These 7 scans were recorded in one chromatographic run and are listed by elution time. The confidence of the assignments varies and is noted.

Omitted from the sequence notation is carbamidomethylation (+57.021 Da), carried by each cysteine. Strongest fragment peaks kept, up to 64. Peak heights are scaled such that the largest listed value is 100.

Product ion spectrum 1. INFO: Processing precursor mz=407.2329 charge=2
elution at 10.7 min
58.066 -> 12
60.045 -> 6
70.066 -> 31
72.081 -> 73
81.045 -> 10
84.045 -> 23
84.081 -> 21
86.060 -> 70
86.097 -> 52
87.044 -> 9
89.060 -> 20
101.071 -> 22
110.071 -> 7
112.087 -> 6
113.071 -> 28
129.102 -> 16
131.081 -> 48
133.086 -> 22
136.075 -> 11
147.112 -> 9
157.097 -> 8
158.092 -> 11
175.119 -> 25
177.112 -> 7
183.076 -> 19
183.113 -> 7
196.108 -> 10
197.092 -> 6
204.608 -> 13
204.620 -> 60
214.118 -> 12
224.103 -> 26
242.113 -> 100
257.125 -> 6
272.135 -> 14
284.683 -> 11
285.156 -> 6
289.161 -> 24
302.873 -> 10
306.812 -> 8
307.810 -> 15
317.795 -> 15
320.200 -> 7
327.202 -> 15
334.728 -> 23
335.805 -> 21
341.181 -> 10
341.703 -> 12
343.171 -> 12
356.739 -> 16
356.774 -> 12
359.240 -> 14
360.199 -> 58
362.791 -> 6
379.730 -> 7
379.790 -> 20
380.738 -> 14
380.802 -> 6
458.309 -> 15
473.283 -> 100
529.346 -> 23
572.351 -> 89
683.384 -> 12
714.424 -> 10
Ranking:
1) [Acetyl]-AQVLAGGR (0.90)
Calculated monoisotopic mass: 812.4505 Da; Organism: Mus musculus
Assigned peaks: 175.119 -> y1; 289.161 -> y3; 360.199 -> y4; 473.283 -> y5; 572.351 -> y6; 242.113 -> b2; 341.181 -> b3; 158.092 -> y1-NH3; 272.135 -> y3-NH3; 343.171 -> y4-NH3; 683.384 -> y7-NH3; 224.103 -> b2-H2O; 86.060 -> a1; 214.118 -> a2; 72.081 -> imm V; 84.045 -> imm Q-NH3; 86.097 -> imm L/I; 101.071 -> imm Q; 112.087 -> imm R-NH3

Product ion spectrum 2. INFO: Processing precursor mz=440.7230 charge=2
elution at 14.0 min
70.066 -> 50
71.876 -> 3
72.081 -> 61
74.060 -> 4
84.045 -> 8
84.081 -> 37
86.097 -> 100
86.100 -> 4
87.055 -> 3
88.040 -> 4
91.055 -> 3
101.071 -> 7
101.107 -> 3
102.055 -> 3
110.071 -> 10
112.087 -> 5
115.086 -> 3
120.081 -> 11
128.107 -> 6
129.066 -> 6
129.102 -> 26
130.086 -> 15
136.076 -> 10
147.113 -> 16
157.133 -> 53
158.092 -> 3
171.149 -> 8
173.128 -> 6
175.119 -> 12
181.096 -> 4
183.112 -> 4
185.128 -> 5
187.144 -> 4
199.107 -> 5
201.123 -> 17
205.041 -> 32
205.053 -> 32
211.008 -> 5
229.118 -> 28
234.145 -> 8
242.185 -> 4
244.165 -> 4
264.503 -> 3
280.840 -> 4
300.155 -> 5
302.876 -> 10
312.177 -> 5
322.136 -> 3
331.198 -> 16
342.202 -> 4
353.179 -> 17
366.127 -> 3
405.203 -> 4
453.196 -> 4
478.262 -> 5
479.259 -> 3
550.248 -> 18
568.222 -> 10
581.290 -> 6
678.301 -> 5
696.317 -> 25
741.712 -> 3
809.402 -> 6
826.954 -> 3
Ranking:
1) ALDLDPSK plus a sodium ion in place of a proton (+21.982 Da), site not determined (0.90)
Organism: Mus musculus
Assigned peaks: 147.113 -> y1; 234.145 -> y2; 331.198 -> y3; 581.290 -> y5; 696.317 -> y6; 809.402 -> y7; 405.203 -> y7^2; 185.128 -> b2; 300.155 -> b3; 550.248 -> b5; 129.102 -> y1-H2O; 130.086 -> y1-NH3; 678.301 -> y6-H2O; 157.133 -> a2; 201.123 -> int(LD-CO); 229.118 -> int(LD); 342.202 -> int(LDL); 366.127 -> int(DLD[Cation:Na]); 70.066 -> imm P; 84.081 -> imm K-NH3; 86.097 -> imm L/I; 88.040 -> imm D; 101.107 -> imm K

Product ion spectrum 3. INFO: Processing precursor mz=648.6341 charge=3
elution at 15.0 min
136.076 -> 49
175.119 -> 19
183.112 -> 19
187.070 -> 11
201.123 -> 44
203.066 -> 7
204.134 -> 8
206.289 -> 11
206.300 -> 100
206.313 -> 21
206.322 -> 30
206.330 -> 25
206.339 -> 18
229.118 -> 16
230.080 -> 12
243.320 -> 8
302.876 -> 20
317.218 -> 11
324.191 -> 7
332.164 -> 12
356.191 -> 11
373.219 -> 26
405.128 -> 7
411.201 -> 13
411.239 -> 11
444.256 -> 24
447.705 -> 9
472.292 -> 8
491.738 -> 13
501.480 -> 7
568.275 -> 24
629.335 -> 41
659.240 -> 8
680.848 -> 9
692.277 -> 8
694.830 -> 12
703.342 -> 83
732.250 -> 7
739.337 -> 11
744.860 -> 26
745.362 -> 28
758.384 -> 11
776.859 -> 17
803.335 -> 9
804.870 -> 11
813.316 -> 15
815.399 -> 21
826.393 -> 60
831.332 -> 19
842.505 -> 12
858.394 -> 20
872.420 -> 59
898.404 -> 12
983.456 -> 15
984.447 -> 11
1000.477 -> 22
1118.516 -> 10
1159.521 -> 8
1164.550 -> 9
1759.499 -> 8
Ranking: no reliable match

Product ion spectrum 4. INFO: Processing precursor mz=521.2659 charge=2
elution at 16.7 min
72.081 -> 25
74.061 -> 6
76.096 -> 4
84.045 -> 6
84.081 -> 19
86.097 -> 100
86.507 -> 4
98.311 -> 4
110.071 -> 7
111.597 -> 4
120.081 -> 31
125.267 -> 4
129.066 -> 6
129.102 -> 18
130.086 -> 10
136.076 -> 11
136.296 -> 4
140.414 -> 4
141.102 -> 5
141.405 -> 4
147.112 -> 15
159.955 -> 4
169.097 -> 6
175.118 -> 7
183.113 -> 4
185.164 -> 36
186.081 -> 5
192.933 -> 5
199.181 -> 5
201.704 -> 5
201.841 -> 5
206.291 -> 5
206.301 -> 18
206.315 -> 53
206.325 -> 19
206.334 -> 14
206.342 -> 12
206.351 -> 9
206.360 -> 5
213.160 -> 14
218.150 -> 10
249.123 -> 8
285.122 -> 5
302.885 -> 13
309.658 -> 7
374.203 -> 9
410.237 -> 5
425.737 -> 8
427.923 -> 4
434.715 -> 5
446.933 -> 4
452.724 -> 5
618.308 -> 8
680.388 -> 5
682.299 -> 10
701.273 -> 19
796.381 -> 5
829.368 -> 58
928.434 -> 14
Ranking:
1) IVFSPEEAK and a sodium ion in place of a proton (+21.982 Da), position not fixed by the fragments (0.90)
Organism: Mus musculus
Assigned peaks: 147.112 -> y1; 218.150 -> y2; 682.299 -> y6; 829.368 -> y7; 928.434 -> y8; 213.160 -> b2; 129.102 -> y1-H2O; 130.086 -> y1-NH3; 185.164 -> a2; 72.081 -> imm V; 84.045 -> imm E-H2O; 84.081 -> imm K-NH3; 86.097 -> imm L/I; 120.081 -> imm F

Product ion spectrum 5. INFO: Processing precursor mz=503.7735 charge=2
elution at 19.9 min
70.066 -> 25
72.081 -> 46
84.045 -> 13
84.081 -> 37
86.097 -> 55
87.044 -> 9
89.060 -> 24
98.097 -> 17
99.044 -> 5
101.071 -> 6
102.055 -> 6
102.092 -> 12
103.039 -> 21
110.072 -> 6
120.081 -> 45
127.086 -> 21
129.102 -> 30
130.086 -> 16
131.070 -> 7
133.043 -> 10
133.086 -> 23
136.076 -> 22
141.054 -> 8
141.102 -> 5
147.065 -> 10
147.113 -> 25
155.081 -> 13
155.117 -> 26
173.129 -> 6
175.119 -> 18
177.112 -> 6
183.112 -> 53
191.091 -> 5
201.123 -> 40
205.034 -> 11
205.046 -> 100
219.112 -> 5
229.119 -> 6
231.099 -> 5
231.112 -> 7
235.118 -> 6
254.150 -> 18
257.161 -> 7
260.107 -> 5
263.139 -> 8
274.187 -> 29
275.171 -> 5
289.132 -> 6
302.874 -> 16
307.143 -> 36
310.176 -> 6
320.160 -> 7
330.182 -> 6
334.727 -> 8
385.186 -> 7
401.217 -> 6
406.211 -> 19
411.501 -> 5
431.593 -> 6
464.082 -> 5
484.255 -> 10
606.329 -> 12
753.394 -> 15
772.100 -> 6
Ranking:
1) [Delta:H(2)C(2)]-VGAFTVVCK (0.85)
Calculated monoisotopic mass: 1005.5317 Da; Organism: Mus musculus
Assigned peaks: 147.113 -> y1; 307.143 -> y2; 406.211 -> y3; 606.329 -> y5; 753.394 -> y6; 183.112 -> b2; 254.150 -> b3; 401.217 -> b4; 129.102 -> y1-H2O; 130.086 -> y1-NH3; 289.132 -> y2-H2O; 484.255 -> b5-H2O; 98.097 -> a1; 155.117 -> a2; 320.160 -> int(AFT); 72.081 -> imm V; 84.081 -> imm K-NH3; 120.081 -> imm F; 133.043 -> imm C(cam)

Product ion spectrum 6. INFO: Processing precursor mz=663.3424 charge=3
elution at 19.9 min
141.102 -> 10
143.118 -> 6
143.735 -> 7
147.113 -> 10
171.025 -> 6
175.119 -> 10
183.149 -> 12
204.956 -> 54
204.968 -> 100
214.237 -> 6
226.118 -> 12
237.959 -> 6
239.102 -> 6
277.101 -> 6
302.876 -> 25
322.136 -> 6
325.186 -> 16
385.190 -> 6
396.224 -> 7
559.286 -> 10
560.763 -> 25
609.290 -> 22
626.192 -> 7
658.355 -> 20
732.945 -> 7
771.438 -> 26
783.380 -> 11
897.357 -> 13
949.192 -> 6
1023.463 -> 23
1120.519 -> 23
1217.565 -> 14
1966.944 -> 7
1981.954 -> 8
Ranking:
1) APQVYVLPPP[Oxidation]EEEM[Oxidation]TKK (0.30)
Assigned peaks: 147.113 -> y1; 1023.463 -> y8; 1120.519 -> y9; 560.763 -> y9^2; 1217.565 -> y10; 609.290 -> y10^2; 396.224 -> b4; 559.286 -> b5; 658.355 -> b6; 771.438 -> b7; 141.102 -> a2; 325.186 -> int(PQV)

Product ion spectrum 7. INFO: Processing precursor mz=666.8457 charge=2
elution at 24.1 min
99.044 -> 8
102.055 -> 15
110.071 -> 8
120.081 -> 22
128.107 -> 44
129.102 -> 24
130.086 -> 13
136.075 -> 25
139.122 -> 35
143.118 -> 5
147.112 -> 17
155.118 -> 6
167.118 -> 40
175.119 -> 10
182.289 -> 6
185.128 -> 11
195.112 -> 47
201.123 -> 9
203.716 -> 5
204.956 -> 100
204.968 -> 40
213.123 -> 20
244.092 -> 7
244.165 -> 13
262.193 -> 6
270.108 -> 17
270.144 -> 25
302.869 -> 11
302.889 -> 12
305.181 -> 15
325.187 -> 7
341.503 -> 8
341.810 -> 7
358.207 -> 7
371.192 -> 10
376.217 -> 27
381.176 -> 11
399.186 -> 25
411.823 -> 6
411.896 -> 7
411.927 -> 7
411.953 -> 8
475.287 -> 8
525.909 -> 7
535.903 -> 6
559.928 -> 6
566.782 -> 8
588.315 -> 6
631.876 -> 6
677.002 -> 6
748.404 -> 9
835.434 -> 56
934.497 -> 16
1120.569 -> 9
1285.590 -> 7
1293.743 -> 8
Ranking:
1) [Acetyl]-LGGEVSCLVAGTK (0.75)
Assigned peaks: 147.112 -> y1; 305.181 -> y3; 376.217 -> y4; 475.287 -> y5; 748.404 -> y7; 835.434 -> y8; 934.497 -> y9; 1120.569 -> y11; 213.123 -> b2; 270.144 -> b3; 399.186 -> b4; 129.102 -> y1-H2O; 130.086 -> y1-NH3; 358.207 -> y4-H2O; 195.112 -> b2-H2O; 381.176 -> b4-H2O; 128.107 -> a1; 185.128 -> a2; 371.192 -> a4; 244.092 -> int(GGE); 102.055 -> imm E

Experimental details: Sampled organism(s): Mus musculus. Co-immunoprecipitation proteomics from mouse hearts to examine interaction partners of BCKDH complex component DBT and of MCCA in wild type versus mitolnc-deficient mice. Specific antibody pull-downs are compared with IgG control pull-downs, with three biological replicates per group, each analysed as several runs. Protein digestion was performed with trypsin. The spectra come from Q Exactive, and fragmentation was by HCD.